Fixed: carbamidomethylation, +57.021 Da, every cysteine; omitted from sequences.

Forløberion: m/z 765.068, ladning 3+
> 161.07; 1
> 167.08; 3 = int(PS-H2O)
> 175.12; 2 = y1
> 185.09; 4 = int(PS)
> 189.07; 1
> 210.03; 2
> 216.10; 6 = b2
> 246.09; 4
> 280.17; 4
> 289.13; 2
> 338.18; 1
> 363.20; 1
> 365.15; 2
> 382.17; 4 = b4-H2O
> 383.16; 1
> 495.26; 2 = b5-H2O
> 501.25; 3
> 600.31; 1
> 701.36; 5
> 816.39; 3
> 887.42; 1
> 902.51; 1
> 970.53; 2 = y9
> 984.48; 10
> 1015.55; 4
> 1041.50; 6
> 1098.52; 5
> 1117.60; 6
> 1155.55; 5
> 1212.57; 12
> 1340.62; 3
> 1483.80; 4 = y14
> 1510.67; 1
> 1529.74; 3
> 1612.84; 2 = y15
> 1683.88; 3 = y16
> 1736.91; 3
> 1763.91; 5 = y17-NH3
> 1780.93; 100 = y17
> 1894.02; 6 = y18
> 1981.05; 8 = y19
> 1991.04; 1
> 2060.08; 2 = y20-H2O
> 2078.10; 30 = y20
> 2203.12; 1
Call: TNPSIPAENSVGRPTPITNATR (high, 90%)
Mods: none
Elemental formula: C96H161N31O34
Bond coverage: 9 of 21
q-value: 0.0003
Source protein: 2-isopropylmalate synthase (leuA3, A0ABY3Z7C7)
Residues: 2-23
Observed mass: 2292.182 Da

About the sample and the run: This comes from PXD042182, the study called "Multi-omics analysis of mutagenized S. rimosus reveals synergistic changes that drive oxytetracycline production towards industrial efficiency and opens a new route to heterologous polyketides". The sample material stems from Streptomyces rimosus subsp. rimosus. Recorded for this sample: material: cells. Protease for the digest: trypsin. Instrument = Q Exactive HF. Fragment peaks have been charge-reduced to 1+ wherever their charge could be determined.